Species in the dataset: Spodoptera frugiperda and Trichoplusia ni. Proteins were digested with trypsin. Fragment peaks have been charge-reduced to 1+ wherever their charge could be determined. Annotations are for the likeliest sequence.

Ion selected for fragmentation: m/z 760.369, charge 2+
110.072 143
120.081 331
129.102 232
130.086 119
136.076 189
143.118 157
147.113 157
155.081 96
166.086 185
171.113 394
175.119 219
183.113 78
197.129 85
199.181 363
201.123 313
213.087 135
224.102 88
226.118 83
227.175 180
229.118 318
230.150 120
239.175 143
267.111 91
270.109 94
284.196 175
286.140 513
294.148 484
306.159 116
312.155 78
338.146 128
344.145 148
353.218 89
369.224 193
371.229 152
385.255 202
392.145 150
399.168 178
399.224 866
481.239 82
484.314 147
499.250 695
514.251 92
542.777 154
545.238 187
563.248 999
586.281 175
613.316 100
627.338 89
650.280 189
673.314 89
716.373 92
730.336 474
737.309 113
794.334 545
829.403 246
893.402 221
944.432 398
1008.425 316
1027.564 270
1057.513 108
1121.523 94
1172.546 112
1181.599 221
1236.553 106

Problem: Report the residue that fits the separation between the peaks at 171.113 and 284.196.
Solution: It works out to 113.083, which fits leucine or isoleucine (L/I) (residue mass 113.084).

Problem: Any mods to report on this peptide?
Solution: Yes, it has oxidation on M14.

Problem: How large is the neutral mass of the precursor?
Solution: Using (m/z − 1.00728) × 2, the mass is 1518.723 Da.

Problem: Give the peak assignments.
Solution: y1-H2O = 129.102, y1-NH3 = 130.086, a2 = 143.118, y1 = 147.113, b2 = 171.113, y2-CH4SO = 230.150, int(PGD) = 270.109, b3 = 284.196, int(GLD) = 286.140, y2 = 294.148, int(DID) = 344.145, a4 = 371.229, y3-NH3 = 392.145, b4 = 399.224, y5-CH4SO = 499.250, y5-H2O = 545.238, y5 = 563.248, y6-CH4SO = 586.281, b6 = 627.338, y6 = 650.280, y7-CH4SO = 673.314, y8-CH4SO = 730.336, y7 = 737.309, y8 = 794.334, y9-CH4SO = 829.403, y9 = 893.402, y10-CH4SO = 944.432, y10 = 1008.425, y11-CH4SO = 1057.513, y11 = 1121.523, y12-CH4SO = 1172.546, y12 = 1236.553

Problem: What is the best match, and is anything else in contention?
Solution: LGLDIDVGSSPGDM[Oxidation]K (prob. 99%)

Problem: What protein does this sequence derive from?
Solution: histone acetyltransferase (LOC118263268, A0A9R0E9J6, Spodoptera frugiperda), residues 1716 to 1730 (shared; other genes: 2).